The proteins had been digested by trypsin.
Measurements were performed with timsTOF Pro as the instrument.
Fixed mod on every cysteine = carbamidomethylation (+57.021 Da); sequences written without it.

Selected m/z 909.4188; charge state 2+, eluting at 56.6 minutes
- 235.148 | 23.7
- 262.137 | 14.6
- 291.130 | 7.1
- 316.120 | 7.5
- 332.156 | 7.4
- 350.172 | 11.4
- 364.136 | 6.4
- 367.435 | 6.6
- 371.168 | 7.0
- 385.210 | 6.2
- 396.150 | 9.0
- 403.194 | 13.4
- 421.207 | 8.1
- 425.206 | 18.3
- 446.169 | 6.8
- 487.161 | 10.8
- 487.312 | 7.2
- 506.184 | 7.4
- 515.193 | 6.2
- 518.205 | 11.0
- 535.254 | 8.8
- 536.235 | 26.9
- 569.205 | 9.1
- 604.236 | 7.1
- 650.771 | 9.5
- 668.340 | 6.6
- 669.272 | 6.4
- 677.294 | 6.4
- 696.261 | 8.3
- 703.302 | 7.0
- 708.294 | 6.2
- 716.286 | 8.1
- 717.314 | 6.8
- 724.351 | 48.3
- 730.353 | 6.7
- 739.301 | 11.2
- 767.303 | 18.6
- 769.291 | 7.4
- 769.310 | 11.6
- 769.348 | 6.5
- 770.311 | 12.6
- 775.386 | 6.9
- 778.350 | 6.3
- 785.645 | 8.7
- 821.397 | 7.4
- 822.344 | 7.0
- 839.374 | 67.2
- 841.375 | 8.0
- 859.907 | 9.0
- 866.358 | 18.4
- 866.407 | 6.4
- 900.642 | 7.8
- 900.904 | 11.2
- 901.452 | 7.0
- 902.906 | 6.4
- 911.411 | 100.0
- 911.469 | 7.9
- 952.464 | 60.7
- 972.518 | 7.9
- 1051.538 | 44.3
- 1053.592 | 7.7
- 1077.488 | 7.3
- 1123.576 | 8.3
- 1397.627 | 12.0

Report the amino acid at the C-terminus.
It is lysine (K).

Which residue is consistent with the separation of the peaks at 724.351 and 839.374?
The distance between the peaks is 115.023, which fits the residue mass of aspartate (D), 115.027.

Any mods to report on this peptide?
Negative.

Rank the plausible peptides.
VYSADCAVIDGELYDK
Match confidence: high

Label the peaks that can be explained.
235.148: a2, 262.137: y2, 332.156: b3-H2O, 350.172: b3, 385.210: int(VIDG), 403.194: b4-H2O, 421.207: b4, 425.206: y3, 446.169: int(DCAV), 536.235: b5, 696.261: b6, 724.351: y6, 767.303: b7, 769.348: y14-H2O(2+), 778.350: y14(2+), 822.344: y7-NH3, 839.374: y7, 866.358: b8, 900.904: precursor-NH3(2+), 952.464: y8, 1051.538: y9, 1397.627: y12

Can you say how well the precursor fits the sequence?
That is an error of +2.3 ppm, since the calculated m/z is 909.4167.

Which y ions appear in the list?
y2, y3, y6, y7, y8, y9, y12 and y14.

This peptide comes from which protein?
Tim10-like domain-containing protein (EDS130_LOCUS6992, A0A813VP01, Adineta ricciae), residues 308 to 323 (not unique: other genes encoding it, 7).

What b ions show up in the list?
b3, b4, b5, b6, b7 and b8.